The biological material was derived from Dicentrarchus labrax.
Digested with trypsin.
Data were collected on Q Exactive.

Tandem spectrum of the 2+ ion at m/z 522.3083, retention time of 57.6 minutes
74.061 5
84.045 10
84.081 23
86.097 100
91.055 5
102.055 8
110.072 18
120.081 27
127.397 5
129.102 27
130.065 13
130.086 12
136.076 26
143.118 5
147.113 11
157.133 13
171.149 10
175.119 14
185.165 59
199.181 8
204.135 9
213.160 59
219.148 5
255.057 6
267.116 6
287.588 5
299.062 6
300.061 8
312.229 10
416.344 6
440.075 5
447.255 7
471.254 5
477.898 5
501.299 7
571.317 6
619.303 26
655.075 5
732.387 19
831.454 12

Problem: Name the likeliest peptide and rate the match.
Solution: VLVIGDSGVGK
Est. probability: 85%
Other candidates: VLVLGDSGVGK (10%)
I/L variants: identical fragment masses.

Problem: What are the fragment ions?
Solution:
immonium K-NH3	84.081
immonium L/I	86.097
y1-H2O	129.102
y1-NH3	130.086
y1	147.113
a2	185.165
y2	204.135
b2	213.160
b3	312.229
y5	447.255
y7	619.303
y8	732.387
y9	831.454

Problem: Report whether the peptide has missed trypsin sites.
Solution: No site was missed.

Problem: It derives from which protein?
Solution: Ras-related protein Rab-33B (LOC127355187, A0A8P4KTQ1), residues 26 to 36 (not unique: other genes encoding it, 1).

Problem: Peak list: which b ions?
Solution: b2 and b3.